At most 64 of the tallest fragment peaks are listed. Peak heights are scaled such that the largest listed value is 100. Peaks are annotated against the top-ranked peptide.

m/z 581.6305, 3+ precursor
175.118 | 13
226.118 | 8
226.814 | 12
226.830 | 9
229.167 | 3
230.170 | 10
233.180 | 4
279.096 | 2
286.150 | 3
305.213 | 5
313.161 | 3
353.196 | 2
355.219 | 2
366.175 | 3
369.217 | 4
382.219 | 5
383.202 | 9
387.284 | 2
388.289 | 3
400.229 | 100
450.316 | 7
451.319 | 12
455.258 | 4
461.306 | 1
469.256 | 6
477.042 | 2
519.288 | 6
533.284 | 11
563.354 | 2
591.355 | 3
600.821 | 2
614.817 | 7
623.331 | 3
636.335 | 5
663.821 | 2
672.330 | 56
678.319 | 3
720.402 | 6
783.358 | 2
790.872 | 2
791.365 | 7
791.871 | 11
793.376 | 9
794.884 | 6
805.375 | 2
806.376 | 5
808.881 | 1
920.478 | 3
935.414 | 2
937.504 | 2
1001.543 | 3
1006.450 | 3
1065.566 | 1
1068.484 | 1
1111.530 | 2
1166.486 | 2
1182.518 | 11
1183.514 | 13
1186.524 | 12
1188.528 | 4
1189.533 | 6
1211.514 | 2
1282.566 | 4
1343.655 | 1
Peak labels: 175.118: y1, 400.229: y3, 678.319: y5, 806.376: y6, 935.414: y7, 1006.450: y8, 1282.566: y10, 369.217: b3++, 937.504: b5, 469.256: b5++, 1065.566: b6, 533.284: b6++, 614.817: b7++, 1343.655: b8, 672.330: b8++, 286.150: y2-NH3, 382.219: y3-H2O, 383.202: y3-NH3, 591.355: b2-NH3, 720.402: b3-NH3, 920.478: b5-NH3, 663.821: b8-NH3++, 226.118: PQ internal, 279.096: YD internal, 305.213: cleaved tag
Sequence: (+304.21)-RFEAEQYDPQR - near certain, 99%
Theoretical neutral mass: 1741.8708 Da
Neutral mass: 1741.870 Da

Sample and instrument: Protein cleavage by trypsin. Instrument | Orbitrap Fusion Lumos.